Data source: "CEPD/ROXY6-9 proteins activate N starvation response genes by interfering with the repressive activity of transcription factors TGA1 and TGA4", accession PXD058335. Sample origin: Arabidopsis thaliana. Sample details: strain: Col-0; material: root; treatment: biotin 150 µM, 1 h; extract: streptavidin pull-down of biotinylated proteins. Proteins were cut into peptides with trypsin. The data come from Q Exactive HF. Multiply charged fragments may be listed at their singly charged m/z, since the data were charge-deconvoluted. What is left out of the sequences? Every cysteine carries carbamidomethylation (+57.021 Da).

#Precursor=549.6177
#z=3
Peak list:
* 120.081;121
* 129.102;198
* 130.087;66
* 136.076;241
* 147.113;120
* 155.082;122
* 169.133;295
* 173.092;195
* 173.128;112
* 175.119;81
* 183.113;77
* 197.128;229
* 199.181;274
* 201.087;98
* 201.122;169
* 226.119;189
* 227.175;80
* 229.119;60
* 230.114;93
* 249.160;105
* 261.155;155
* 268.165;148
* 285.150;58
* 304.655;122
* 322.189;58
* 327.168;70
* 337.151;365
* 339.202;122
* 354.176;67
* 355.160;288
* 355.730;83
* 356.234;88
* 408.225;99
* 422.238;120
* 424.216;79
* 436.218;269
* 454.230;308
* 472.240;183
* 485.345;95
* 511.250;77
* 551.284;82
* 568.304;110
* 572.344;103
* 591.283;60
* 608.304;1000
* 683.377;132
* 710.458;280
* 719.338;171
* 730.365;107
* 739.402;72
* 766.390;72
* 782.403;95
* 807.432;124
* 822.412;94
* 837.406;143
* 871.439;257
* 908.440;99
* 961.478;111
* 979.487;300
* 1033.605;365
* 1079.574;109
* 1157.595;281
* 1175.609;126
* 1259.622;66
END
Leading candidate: EAATVPVAATQPSYNK 99%
Chemical formula: C72H115N19O25; Backbone bonds with an ion: 10 of 15; Order not fixed by the main ion series: E1-A2, A3-V5, P6-V7, T10-Q11
Fragment ions:
129.102,y1-H2O
130.087,y1-NH3
136.076,Y immonium
147.113,y1
169.133,int. VP-CO
173.092,a2
173.128,int. TV-CO
183.113,int. TV-H2O
197.128,int. VP
201.087,b2
201.122,int. TV
226.119,int. QP
230.114,int. TQ
261.155,y2
268.165,int. PVA
304.655,y5²⁺
327.168,int. TQP
339.202,int. PVAA
355.160,b4-H2O
424.216,y3
454.230,b5-H2O
472.240,b5
511.250,y4
551.284,b6-H2O
568.304,int. PVAATQ
591.283,y5-NH3
608.304,y5
719.338,y6-NH3
739.402,b8
837.406,y7
908.440,y8
961.478,y9-H2O
979.487,y9
1157.595,y11-H2O
1175.609,y11